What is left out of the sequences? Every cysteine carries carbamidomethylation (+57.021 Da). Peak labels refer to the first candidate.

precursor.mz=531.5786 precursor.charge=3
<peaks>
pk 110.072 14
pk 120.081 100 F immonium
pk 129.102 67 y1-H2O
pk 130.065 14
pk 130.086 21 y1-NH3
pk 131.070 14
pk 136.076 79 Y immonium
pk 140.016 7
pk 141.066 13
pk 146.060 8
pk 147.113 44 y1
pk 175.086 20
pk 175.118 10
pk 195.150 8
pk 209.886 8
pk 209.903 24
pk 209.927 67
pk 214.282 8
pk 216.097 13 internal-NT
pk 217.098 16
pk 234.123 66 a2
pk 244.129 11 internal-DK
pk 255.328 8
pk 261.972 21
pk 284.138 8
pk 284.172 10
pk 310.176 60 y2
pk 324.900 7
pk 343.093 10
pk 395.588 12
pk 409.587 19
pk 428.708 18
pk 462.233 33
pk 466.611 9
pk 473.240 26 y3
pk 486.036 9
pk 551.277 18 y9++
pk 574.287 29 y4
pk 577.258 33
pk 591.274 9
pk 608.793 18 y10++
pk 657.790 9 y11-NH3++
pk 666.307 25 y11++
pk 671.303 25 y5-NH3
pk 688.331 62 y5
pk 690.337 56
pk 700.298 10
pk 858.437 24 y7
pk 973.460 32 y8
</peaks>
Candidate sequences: {"NFDDKN[+0.9840]GINTYYK": "99%"}
Modified residues: deamidation on N6
Chemical formula: C71H101N17O25
Calculated monoisotopic mass: 1591.7155 Da
Error: -0.9 ppm
Intensity explained: 59%
Precursor neutral mass: 1591.714 Da
Residues the ladder does not order: N1-F2, G7-I8

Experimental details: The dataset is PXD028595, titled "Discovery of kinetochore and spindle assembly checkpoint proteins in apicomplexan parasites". Source species: Plasmodium berghei anka. These spectra were measured on Q Exactive HF.